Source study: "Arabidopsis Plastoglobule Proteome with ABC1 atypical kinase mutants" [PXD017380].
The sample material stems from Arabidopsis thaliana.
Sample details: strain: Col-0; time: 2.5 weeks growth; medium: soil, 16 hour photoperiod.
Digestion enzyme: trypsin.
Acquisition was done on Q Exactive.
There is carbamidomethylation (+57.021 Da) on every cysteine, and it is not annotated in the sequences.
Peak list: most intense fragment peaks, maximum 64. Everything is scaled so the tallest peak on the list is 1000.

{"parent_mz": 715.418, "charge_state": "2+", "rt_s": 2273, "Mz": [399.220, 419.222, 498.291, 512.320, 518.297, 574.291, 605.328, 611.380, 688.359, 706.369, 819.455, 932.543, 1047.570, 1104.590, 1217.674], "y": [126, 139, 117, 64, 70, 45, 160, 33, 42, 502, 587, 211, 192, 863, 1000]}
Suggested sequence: LVLGDIITSVNGTK - very high, 99%
Elemental formula: C63H112N16O21
Calculated mass: 1428.8188 Da
Protein: Protease Do-like 1, chloroplastic (DEGP1, O22609)
Protein positions: 382-395
Taxon: Arabidopsis thaliana
Precursor neutral mass: 1428.821 Da
Fragment matches: y4+ 419.22, b5+ 498.29, y5+ 518.30, y6+ 605.33, b6+ 611.38, y7-H2O+ 688.36, y7+ 706.37, y8+ 819.46, y9+ 932.54, y10+ 1047.57, y11+ 1104.59, y12+ 1217.67